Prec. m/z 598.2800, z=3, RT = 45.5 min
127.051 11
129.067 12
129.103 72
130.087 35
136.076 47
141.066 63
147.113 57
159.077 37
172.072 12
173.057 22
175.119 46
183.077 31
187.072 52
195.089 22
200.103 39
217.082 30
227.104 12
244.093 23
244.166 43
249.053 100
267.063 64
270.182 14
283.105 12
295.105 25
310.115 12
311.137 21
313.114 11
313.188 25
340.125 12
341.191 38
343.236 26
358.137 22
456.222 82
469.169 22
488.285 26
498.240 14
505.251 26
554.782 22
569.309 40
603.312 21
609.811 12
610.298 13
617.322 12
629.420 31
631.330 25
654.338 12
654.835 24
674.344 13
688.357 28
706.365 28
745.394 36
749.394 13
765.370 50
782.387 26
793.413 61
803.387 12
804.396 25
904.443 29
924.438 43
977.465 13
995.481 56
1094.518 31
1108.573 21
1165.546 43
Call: ADGNQAQLAMSHLN[Deamidated]GHK - 0.90
Modifications: deamidation on N14; Formula: C73H117N25O26S; Mass error: -7.8 ppm; Explained intensity: 39%; Backbone bonds with an ion: 12 of 16; Protein: Polypyrimidine tract-binding protein 1 (PTBP1, P26599); Location: 408-424
Matched peaks:
456.222: y4
129.103: y1-18
147.113: y1
995.481: y9
187.072: b2
924.438: y8
569.309: y5
341.191: y3
159.077: a2
130.087: y1-17
706.365: y6
313.188: internal AQL
244.093: b3
358.137: b4
469.169: b5-17
554.782: y10^2+
1108.573: y10
498.240: y9^2+
610.298: y11-17^2+
977.465: y9-18
654.338: y12^2+
310.115: internal N[Deamidated]GH
340.125: b4-18
609.811: y11-18^2+

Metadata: The specimen is from Homo sapiens. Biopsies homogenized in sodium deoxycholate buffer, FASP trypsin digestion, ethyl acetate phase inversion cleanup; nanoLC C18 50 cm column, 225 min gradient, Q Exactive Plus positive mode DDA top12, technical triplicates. Sample conditions: material: colon mucosa biopsy (sigmoid); clinical group: ulcerative colitis (non-inflamed tissue); method: nanoLC C18, Q Exactive Plus, positive DDA, label-free. Fragmentation: HCD.